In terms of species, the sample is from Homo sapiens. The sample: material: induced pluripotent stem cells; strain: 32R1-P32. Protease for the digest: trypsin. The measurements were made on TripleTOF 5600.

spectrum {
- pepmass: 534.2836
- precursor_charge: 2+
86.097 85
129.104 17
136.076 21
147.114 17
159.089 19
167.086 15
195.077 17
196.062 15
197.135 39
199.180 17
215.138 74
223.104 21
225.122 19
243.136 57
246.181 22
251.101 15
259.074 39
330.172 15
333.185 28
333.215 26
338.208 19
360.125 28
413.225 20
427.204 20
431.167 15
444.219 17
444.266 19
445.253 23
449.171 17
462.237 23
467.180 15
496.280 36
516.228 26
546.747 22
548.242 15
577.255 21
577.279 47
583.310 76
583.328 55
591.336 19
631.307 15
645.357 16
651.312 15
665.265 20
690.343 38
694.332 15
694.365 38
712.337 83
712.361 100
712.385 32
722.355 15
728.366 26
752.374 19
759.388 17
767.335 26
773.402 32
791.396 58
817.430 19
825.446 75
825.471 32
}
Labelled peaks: 86.097 [imm. L/I]; 129.104 [y1-H2O+]; 136.076 [imm. Y]; 147.114 [y1+]; 215.138 [a2+]; 225.122 [b2-H2O+]; 243.136 [b2+]; 246.181 [y2+]; 333.215 [y3+]; 338.208 [b3-H2O+]; 413.225 [y7++]; 467.180 [int ESYS]; 496.280 [y4+]; 583.310 [y5+]; 694.332 [y6-H2O+]; 712.361 [y6+]; 825.446 [y7+]
Rank 1: ELIESYSVK (confidence 0.99)
Formula: C48H78N10O17
Theoretical neutral mass: 1066.5546 Da
Error: -1.9 ppm
Bond coverage: 7 of 8
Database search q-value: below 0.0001
Source protein: tRNA (guanine(10)-N(2))-methyltransferase TRMT11 (TRMT11, Q7Z4G4)
Protein's organism: Homo sapiens
Order taken from the database: E1-L2